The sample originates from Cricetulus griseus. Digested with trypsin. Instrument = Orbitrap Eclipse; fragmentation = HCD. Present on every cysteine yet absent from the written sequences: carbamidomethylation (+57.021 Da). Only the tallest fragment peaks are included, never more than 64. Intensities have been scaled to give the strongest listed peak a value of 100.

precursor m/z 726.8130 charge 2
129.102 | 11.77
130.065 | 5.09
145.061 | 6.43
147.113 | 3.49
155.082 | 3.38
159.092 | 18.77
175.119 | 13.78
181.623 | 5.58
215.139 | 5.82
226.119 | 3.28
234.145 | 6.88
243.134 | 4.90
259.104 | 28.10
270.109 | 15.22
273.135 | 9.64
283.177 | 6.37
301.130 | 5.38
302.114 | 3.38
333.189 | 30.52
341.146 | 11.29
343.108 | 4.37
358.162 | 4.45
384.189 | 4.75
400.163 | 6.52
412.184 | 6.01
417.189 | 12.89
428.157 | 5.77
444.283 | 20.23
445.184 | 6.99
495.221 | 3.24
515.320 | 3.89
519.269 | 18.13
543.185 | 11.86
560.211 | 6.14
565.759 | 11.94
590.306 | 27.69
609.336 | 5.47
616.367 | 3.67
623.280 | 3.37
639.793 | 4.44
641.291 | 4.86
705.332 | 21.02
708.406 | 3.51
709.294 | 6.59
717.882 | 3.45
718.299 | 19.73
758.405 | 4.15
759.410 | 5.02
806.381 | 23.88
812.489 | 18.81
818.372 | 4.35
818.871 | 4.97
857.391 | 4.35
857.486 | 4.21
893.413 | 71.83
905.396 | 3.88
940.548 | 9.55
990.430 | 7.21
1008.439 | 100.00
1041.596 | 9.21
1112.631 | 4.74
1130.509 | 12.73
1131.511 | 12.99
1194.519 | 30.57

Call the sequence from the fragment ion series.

The precursor sits at m/z 726.8130 with charge 2+, so the neutral mass is 1451.611 Da.

y ladder, read from the C-terminal end, beginning with water plus a proton (19.018):
y1 175.119: +156.101 = R
y3 333.189: +158.070 = a gap, perhaps A + S, or G + T
y4 519.269: +186.080 = W
y5 590.306: +71.037 = A
y6 705.332: +115.026 = D
y7 806.381: +101.049 = T
y8 893.413: +87.032 = S
y9 1008.439: +115.026 = D
y10 1194.519: +186.080 = W
Step from the last y ion to MH+: 258.10 = maybe E + E

Reading the b ions from the N-terminus, with a proton (1.007) as the start:
b2 145.061: +144.054 = a gap, perhaps G + S
b3 259.104: +114.043 = N
b4 445.184: +186.080 = W
b5 560.211: +115.027 = D

From these steps alone: [144.054 Da]NWDSTDAW[158.070 Da]R.

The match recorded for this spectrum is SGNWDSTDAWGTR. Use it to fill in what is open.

- SG: calculated 144.053, observed 144.054
- GT: calculated 158.069, observed 158.070
Calculated mass 1451.607 Da; observed 1451.611 Da.

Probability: 0.99
Fragment annotation:
145.061	b2
159.092	imm. W
175.119	y1
259.104	b3
273.135	internal NW-CO
301.130	internal NW
302.114	internal WD
333.189	y3
417.189	a4
428.157	b4-NH3
445.184	b4
519.269	y4
543.185	b5-NH3
560.211	b5
590.306	y5
705.332	y6
718.299	precursor-NH3++
806.381	y7
893.413	y8
990.430	y9-H2O
1008.439	y9
1194.519	y10